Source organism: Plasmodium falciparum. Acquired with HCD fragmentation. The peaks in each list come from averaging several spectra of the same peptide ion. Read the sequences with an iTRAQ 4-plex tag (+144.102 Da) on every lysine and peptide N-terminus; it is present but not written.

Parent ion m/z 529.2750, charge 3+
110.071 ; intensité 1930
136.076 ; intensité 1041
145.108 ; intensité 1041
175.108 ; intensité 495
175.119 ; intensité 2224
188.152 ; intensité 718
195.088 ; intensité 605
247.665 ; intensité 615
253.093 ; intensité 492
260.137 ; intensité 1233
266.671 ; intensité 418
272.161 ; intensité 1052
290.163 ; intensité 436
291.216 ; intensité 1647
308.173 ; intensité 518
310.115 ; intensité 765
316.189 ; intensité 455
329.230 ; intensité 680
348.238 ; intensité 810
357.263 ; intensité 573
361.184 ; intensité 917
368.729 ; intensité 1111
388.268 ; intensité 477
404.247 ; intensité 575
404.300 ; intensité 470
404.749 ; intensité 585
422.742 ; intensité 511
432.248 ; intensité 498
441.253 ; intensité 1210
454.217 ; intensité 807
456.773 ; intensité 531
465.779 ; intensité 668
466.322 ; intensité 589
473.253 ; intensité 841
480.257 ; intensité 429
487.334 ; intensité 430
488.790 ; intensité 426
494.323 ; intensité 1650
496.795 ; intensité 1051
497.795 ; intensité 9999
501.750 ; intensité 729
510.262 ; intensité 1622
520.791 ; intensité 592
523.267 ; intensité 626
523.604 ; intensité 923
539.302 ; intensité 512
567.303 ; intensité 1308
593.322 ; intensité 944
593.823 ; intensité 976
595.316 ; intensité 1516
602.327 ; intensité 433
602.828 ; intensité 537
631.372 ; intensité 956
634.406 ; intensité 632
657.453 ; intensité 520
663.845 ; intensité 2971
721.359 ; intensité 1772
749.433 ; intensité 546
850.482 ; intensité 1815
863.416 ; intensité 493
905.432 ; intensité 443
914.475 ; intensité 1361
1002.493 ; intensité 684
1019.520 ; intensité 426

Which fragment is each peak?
{"175.12": "y1", "1019.52": "y8", "510.26": "y8^2", "595.32": "y10^2", "663.85": "y11^2", "260.14": "b1", "454.22": "b3", "567.30": "b4", "905.43": "y7-NH3", "1002.49": "y8-NH3", "501.75": "y8-NH3^2", "539.30": "a4", "523.27": "p-H2O^3", "523.60": "p-NH3^3", "308.17": "int(HGL)", "110.07": "immonium H", "136.08": "immonium Y", "145.11": "intact tag"}

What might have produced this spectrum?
{"DHGLPGYNAWRR": 0.99}